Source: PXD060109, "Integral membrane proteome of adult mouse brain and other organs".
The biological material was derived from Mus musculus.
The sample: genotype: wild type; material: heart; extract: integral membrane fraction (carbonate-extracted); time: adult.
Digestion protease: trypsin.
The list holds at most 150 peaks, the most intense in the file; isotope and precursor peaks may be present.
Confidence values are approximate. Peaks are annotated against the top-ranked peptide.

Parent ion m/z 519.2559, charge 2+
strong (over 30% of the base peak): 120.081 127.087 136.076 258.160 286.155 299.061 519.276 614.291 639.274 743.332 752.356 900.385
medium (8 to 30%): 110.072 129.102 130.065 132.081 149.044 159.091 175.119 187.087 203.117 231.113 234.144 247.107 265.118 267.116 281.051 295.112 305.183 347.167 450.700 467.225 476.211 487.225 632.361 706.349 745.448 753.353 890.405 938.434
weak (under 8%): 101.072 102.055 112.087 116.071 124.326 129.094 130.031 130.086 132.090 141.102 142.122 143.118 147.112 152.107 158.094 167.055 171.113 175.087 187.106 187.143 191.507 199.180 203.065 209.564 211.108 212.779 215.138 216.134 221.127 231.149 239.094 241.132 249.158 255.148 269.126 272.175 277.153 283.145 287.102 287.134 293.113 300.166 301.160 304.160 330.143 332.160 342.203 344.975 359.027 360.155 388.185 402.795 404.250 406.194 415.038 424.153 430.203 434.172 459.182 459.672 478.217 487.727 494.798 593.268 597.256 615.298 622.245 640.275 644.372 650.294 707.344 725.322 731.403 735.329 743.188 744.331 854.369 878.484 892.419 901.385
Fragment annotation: 102.055 is imm(E) | 112.087 is imm(R-NH3) | 136.076 is imm(Y) | 158.094 is y1-NH3 | 159.091 is imm(W) | 175.119 is y1 | 258.160 is a2 | 286.155 is b2 | 330.143 is y3-NH3 | 347.167 is y3 | 388.185 is int(LYE-H2O) | 406.194 is int(LYE) | 459.182 is y4-NH3 | 476.211 is y4 | 622.245 is y5-NH3 | 639.274 is y5 | 640.275 is y5 M+1 | 735.329 is y6-NH3 | 752.356 is y6 | 753.353 is y6 M+1 | 938.434 is y7
Candidate peptides:
1. VWLYEGS[Formyl]R - 90%
Modified residues: formylation on S7
Formula: C48H68N12O14
Intensity explained: 32%
Backbone bonds with an ion: 6 of 7
Protein: Carnitine O-palmitoyltransferase 1, muscle isoform (Cpt1b, Q924X2)
Protein's organism: Mus musculus